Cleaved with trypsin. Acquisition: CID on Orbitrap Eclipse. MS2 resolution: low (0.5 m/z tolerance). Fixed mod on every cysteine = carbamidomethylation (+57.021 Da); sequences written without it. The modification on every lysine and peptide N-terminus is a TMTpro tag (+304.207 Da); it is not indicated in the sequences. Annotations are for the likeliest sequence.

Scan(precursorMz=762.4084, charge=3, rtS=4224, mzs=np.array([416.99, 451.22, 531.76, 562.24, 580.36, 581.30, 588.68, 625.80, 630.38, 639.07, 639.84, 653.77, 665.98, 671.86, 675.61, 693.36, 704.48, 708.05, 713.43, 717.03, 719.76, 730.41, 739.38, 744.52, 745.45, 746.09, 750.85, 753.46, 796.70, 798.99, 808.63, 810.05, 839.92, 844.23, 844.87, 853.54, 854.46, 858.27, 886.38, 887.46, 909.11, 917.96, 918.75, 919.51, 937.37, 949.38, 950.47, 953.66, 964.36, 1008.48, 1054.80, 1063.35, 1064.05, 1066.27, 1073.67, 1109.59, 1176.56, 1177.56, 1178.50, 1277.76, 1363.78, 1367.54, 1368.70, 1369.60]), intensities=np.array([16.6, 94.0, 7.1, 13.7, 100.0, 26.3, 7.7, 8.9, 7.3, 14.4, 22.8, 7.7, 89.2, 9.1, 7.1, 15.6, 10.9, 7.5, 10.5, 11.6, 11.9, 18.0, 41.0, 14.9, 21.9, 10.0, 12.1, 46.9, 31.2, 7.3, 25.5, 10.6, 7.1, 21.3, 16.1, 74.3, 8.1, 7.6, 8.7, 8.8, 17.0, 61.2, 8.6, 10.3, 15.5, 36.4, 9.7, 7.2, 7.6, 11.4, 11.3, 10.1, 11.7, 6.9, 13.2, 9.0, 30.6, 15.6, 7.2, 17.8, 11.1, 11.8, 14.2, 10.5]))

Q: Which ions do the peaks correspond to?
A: 451.22 = y1; 580.36 = y2; 693.36 = y3; 808.63 = y4; 937.37 = y5; 1008.48 = y6; 1109.59 = y7; 949.38 = b6; 1063.35 = b8; 1176.56 = b9; 588.68 = b9 2+; 1277.76 = b10; 739.38 = b12 2+; 796.70 = b13 2+; 853.54 = b14 2+; 917.96 = b15 2+; 562.24 = y2-H2O; 919.51 = y5-H2O; 630.38 = b10-H2O 2+; 665.98 = b11-H2O 2+; 730.41 = b12-H2O 2+; 909.11 = b15-H2O 2+; 581.30 = y2 isotope; 950.47 = b6 isotope; 1177.56 = b9 isotope

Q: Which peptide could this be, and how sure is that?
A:
1. QDQSSVGGLTAEDIEK (very strong)